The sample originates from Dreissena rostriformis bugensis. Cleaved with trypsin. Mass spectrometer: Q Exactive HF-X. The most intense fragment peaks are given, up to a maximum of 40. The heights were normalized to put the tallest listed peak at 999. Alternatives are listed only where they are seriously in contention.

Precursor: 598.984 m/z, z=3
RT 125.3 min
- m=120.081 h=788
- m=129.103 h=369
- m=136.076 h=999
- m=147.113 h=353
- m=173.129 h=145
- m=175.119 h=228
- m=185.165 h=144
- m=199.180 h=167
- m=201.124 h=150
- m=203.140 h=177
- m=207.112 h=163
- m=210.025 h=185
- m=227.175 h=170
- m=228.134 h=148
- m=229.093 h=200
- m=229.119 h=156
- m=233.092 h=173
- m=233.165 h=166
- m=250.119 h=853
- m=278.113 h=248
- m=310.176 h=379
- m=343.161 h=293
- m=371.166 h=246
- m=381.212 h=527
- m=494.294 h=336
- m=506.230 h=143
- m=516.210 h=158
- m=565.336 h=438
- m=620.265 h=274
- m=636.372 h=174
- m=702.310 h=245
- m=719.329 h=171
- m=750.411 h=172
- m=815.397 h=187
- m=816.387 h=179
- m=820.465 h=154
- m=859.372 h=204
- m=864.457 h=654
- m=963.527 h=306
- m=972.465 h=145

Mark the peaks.
136.076 [immonium Y], 250.119 [a2], 864.457 [y8], 381.212 [y3], 565.336 [y5], 310.176 [y2], 129.103 [y1-H2O], 147.113 [y1], 494.294 [y4], 963.527 [y9], 343.161 [internal GGLD], 620.265 [b6], 278.113 [b2], 371.166 [internal NNAA], 702.310 [b7-NH3], 229.093 [internal NN], 815.397 [b8-NH3], 636.372 [y6], 750.411 [y7], 719.329 [b7], 229.119 [internal LD], 201.124 [internal LD-CO], 228.134 [internal GGL]

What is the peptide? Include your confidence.
NYGGLDVLVNNAAIAYK, 99%